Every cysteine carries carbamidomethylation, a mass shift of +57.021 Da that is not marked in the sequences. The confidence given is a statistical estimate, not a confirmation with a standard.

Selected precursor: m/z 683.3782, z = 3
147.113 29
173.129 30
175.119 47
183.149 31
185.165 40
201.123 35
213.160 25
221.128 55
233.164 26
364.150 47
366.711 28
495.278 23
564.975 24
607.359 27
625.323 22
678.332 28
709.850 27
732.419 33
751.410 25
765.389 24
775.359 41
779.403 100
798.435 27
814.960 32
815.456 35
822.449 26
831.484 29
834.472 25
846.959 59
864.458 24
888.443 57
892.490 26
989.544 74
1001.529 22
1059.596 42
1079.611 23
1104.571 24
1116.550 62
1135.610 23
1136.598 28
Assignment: KPGHNVVVLDPIGDVYAVR, 99%
Precursor mass error: -4.2 ppm
Backbone bonds with an ion: 9 of 18
Precursor neutral mass: 2047.113 Da
What each peak is: 175.119 = y1; 607.359 = y5; 779.403 = y7; 892.490 = y8; 989.544 = y9; 495.278 = y9(2+); 1104.571 = y10; 814.960 = y15(2+); 732.419 = b7; 366.711 = b7(2+); 831.484 = b8; 1059.596 = b10; 815.456 = y15(2+) M+1

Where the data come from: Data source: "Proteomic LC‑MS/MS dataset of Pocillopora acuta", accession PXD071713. The material is from Pocillopora acuta. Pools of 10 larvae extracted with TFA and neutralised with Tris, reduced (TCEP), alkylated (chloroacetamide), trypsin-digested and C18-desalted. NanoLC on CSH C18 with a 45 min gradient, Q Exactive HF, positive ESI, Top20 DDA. The sample: material: whole larvae (pool of 10); time: planula larva. Peptides were produced with trypsin as the protease. Which instrument and fragmentation? Q Exactive HF and HCD.